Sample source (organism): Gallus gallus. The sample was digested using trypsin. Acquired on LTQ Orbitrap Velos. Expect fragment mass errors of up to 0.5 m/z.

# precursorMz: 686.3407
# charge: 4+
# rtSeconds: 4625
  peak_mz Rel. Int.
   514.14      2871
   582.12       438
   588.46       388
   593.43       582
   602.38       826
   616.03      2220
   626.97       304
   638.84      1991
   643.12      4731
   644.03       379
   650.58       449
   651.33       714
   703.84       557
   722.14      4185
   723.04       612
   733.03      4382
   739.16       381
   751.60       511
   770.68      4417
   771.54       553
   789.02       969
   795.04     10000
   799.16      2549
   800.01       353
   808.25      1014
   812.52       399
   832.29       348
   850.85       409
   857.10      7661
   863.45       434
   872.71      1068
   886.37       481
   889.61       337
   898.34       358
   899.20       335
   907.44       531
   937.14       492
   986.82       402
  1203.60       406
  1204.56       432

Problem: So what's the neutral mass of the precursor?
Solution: Applying (m/z − 1.00728) × 4 yields 2741.334 Da.

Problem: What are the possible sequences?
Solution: SSWWSHVEM[Oxidation]GPPDPILGVTEAFKR [highly likely]

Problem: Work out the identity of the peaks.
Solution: 514.14 (y14+++), 602.38 (b10++), 616.03 (y11++), 650.58 (y5), 722.14 (y13++), 733.03 (y20+++), 751.60 (y6), 770.68 (y14++), 789.02 (y21-H2O+++), 795.04 (y21+++), 799.16 (y15++), 857.10 (y22+++ or b23+++), 872.71 (y16++), 889.61 (y8-H2O), 937.14 (y17++), 986.82 (y18++), 1203.60 (b10)

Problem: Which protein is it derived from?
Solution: Aspartate aminotransferase, mitochondrial (GOT2, P00508), residues 23 to 46.